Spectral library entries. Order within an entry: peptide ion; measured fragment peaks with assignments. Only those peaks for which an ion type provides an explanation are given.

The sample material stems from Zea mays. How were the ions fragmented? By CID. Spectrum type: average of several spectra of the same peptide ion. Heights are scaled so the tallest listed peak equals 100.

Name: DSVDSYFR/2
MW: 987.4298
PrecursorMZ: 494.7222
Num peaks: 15
284.117 3 b(3)-H2O
305.152 3 y(2)-NH3
322.181 6 y(2)
393.688 2 y(6)++
437.197 2 y(7)++
485.244 10 y(3)
513.189 2 internal DSYF
554.269 2 y(4)-H2O
555.243 2 y(4)-NH3
572.276 41 y(4)
669.295 8 y(5)-H2O
670.276 7 y(5)-NH3
687.300 100 y(5)
786.365 33 y(6)
873.401 4 y(7)
Est. probability: 99%

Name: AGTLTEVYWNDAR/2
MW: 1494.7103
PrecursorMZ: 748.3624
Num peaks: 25
212.099 5 b(3)-H2O
230.109 7 b(3)
246.150 5 y(2)
315.197 10 a(4)
325.181 10 b(4)-H2O
343.192 6 b(4)
361.177 6 y(3)
426.227 12 b(5)-H2O
444.238 11 b(5)
475.218 18 y(4)
555.268 21 b(6)-H2O
573.278 18 b(6)
644.353 7 a(7)
654.335 17 b(7)-H2O
661.295 53 y(5)
672.346 16 b(7)
675.317 9 y(11)-H2O++
739.347 20 p-H2O++
817.396 7 b(8)-H2O
824.356 100 y(6)
835.408 7 b(8)
923.425 58 y(7)
1052.464 45 y(8)
1153.512 51 y(9)
1266.599 5 y(10)
Est. probability: 99%

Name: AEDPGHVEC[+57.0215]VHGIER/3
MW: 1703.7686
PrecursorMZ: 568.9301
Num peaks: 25
304.159 17 y(2)
306.165 10 y(5)++
316.108 16 b(3)
407.168 10 internal DPGH
435.708 15 y(7)++
463.887 100 y(12)+++
464.230 25 y(12)+++ M+1
474.257 43 y(4)
502.223 14 y(13)+++
545.244 27 y(14)+++
549.764 19 y(9)++
607.239 31 b(6)
611.315 92 y(5)
618.293 44 y(10)++
646.808 42 y(11)++
647.305 58 y(11)++ M+1
686.313 11 y(12)-H2O++
695.325 71 y(12)++
710.381 12 y(6)
743.829 14 y(13)-H2O++
752.840 37 y(13)++
753.347 57 y(13)++ M+1
870.426 55 y(7)
999.446 14 y(8)
1098.525 47 y(9)
Est. probability: 99%